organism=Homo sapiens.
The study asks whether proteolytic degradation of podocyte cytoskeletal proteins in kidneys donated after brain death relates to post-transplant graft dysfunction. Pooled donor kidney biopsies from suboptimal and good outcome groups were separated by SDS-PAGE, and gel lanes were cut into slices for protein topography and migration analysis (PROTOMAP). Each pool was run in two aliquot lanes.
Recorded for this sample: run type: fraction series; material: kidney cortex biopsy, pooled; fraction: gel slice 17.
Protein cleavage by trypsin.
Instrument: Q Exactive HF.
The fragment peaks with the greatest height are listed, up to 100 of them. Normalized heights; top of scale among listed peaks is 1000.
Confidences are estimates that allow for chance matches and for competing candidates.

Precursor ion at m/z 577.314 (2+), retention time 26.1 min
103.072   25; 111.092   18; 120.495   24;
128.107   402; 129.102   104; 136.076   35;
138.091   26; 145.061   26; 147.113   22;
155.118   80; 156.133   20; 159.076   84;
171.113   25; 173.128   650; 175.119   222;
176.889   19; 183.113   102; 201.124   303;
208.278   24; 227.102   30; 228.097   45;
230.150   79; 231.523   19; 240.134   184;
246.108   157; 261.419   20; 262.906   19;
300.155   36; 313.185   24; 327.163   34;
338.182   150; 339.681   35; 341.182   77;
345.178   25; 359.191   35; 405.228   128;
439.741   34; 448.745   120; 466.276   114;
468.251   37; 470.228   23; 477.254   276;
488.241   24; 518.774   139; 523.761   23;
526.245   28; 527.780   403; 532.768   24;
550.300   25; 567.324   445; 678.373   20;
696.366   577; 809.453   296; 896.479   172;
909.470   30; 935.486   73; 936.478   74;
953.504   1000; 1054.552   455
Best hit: VTGSLETKYR (prob. 0.99)
Modified residues: none; Formula: C50H84N14O17; Calculated monoisotopic mass: 1152.6139 Da; Cleavages seen: 9 of 9; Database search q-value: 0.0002; Source protein: Non-selective voltage-gated ion channel VDAC1 (VDAC1, P21796); Position in protein: 54-63; Species: Homo sapiens; Neutral mass: 1152.613 Da
Labelled peaks:
- Imm-Y, 136.076
- int. GS, 145.061
- int. TG, 159.076
- a2, 173.128
- y1, 175.119
- b2-H2O, 183.113
- b2, 201.124
- int. TGS-H2O, 228.097
- a3, 230.150
- b3-H2O, 240.134
- int. TGS, 246.108
- b4-H2O, 327.163
- y2, 338.182
- y5-H2O(2+), 339.681
- int. ETK-H2O, 341.182
- b4, 345.178
- int. ETK, 359.191
- y6(2+), 405.228
- y7-H2O(2+), 439.741
- y7(2+), 448.745
- y3, 466.276
- y8-H2O(2+), 468.251
- y8(2+), 477.254
- y9-H2O(2+), 518.774
- y9(2+), 527.780
- y4-NH3, 550.300
- y4, 567.324
- y5, 696.366
- y6, 809.453
- y7, 896.479
- y8-H2O, 935.486
- y8-NH3, 936.478
- y8, 953.504
- y9, 1054.552